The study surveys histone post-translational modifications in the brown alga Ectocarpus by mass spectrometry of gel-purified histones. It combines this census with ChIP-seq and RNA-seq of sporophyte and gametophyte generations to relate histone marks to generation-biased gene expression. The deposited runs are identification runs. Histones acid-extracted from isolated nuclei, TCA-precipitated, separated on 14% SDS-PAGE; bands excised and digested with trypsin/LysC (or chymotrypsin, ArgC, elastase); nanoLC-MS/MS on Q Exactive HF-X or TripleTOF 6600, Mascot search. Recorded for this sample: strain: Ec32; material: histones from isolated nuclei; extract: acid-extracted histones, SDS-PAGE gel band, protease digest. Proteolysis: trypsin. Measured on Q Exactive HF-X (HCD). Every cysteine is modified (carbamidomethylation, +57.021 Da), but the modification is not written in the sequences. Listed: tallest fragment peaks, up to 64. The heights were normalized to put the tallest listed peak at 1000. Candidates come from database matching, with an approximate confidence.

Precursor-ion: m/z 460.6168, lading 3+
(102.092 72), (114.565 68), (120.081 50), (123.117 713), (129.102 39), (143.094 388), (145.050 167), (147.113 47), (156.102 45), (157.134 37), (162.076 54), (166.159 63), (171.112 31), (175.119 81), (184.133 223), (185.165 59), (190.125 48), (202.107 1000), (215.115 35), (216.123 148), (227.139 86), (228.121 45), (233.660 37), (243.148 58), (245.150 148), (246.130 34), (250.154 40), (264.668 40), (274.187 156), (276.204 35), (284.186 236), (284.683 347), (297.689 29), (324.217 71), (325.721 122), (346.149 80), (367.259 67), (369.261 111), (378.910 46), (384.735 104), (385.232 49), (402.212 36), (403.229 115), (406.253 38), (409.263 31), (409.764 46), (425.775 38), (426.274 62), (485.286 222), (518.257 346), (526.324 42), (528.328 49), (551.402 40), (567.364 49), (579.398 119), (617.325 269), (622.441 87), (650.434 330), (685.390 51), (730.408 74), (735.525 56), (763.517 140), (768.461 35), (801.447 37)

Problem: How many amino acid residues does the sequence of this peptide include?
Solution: 12 residues long.

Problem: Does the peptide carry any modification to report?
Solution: No modification to report.

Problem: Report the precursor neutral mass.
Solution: 1378.829 Da, calculated as (m/z − 1.00728) × 3.

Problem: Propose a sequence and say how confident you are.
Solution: VRIPLALVDEVR (0.99)

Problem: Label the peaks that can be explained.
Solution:
- 518.257: y4
- 650.434: b6
- 617.325: y5
- 274.187: y2
- 763.517: b7
- 325.721: b6^2+
- 579.398: b5
- 403.229: y3
- 369.261: b3
- 622.441: a6
- 175.119: y1
- 730.408: y6
- 735.525: a7
- 120.081: b2-17^2+
- 551.402: a5
- 801.447: y7
- 233.660: b4^2+